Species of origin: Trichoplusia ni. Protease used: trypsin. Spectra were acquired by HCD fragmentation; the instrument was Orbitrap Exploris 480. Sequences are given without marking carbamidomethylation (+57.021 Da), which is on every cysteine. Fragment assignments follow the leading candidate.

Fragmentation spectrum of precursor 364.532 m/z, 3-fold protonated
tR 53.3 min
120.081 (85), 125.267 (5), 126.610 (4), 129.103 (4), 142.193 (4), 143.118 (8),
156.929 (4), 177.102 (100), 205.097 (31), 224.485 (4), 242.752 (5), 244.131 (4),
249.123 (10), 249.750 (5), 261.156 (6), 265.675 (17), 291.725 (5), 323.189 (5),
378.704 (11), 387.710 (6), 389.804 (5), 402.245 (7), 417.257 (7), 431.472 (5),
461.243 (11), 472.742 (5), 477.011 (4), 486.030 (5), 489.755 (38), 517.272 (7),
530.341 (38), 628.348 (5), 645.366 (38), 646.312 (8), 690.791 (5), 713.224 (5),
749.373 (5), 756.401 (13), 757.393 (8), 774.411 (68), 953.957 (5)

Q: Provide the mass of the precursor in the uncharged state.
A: The value is 1090.574 Da, the product of (m/z − 1.00728) and 3.

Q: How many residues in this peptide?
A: 9 residues in total.

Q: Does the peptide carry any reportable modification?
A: No modification to report.

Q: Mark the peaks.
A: y2 +NK (261.156); y3 +R (417.257); y4 +L (530.341); y4²⁺ (265.675); y5 +D (645.366); y5²⁺ (323.189); y6 +E (774.411); y6²⁺ (387.710); y7²⁺ +F (461.243); y8²⁺ +G (489.755); y1-H2O (129.103); y2-NH3 (244.131); y5-NH3 (628.348); y6-H2O (756.401); y6-H2O²⁺ (378.704); a2 (143.118); internal GF-CO (177.102); internal GF (205.097); F immonium (120.081)

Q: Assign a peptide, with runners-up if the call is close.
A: LGFEDLRNK (prob. 99%)

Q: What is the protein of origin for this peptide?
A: THO complex subunit 1 (LOC113497534, A0A7E5VXS5), residues 5 to 13.

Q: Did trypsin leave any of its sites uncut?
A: Number missed: 1, directly after R7.

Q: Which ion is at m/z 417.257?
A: For m/z 417.257, the assignment is y3: the last 3 residues (RNK), charge 1+.